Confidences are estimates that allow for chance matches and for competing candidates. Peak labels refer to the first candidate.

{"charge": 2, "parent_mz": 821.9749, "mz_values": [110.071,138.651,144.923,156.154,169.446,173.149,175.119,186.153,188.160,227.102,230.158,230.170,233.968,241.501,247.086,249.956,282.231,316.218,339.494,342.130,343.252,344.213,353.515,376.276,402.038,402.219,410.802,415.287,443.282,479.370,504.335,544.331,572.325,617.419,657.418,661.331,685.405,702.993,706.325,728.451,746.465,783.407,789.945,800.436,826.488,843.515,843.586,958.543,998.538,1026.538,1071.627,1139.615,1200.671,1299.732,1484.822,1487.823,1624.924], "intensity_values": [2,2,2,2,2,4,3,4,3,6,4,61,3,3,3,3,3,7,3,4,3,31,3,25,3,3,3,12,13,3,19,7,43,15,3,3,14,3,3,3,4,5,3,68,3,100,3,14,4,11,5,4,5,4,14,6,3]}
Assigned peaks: 843.515 [y5]; 800.436 [b5]; 230.170 [whole tag]; 572.325 [b3]; 344.213 [b1]; 376.276 [y1]; 504.335 [y2]; 617.419 [y3]; 685.405 [b4]; 958.543 [y6]; 443.282 [b2]; 415.287 [a2]; 1026.538 [b7]; 316.218 [a1]; 544.331 [a3]; 227.102 [int(PE)]; 1071.627 [y7]; 783.407 [b5-NH3]; 1200.671 [y8]; 998.538 [a7]; 1299.732 [y9]; 1139.615 [b8]; 746.465 [y4]; 342.130 [int(DPE)]; 657.418 [a4]; 728.451 [y4-H2O]; 826.488 [y5-NH3]
ID: [TMT6plex]-NVEIDPEIQK[TMT6plex]
Match probability: 0.75
Other contenders: [TMT6plex]-NVELDPEIQK[TMT6plex] (confidence 0.25)
The I/L forms fit the peaks equally well.

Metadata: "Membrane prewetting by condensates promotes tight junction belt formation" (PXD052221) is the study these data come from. The biological source of the sample is Canis lupus familiaris. Sample conditions: strain: MDCK-II. The enzyme used for digestion was trypsin. What were the spectra measured on? Orbitrap Fusion Lumos.